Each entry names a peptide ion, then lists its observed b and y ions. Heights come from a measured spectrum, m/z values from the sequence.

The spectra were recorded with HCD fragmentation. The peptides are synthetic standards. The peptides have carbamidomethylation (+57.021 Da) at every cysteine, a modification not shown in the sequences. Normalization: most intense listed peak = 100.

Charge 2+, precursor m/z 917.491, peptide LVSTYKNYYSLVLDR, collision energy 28
175.119 26 y1
213.160 21 b2
290.146 7 y2
300.192 7 b3
401.239 5 b4
403.230 15 y3
502.298 10 y4
564.303 8 b5
635.843 19 y10++
692.398 8 b6
702.414 21 y6
717.375 13 y11++
767.899 19 y12++
806.441 7 b7
811.415 100 y13++
860.949 16 y14++
865.478 29 y7
969.504 13 b8
1028.541 39 y8
1132.567 6 b9
1142.584 92 y9
1270.679 49 y10
1431.752 5 b12
1433.742 20 y11
1534.790 10 y12
1621.822 23 y13
1659.863 7 b14

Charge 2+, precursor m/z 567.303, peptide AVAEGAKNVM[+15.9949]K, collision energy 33
147.113 29 y1
171.113 100 b2
242.150 30 b3
294.148 17 y2
382.210 19 y7++
446.731 16 y8++
482.250 81 y9++
531.784 20 y10++
635.354 18 y5
706.392 10 y6
741.389 13 b8
763.413 55 y7
840.457 11 b9
892.456 34 y8
963.493 85 y9

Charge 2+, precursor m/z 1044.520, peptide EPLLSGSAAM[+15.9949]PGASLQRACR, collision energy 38
175.119 100 y1
227.103 46 b2
335.150 36 y2
340.187 60 b3
406.187 62 y3
453.271 43 b4
540.303 10 b5
558.291 70 y10++
562.288 7 y4
597.324 11 b6
684.356 9 b7
755.393 16 b8
826.430 31 b9
979.999 26 y19++
1115.574 72 y10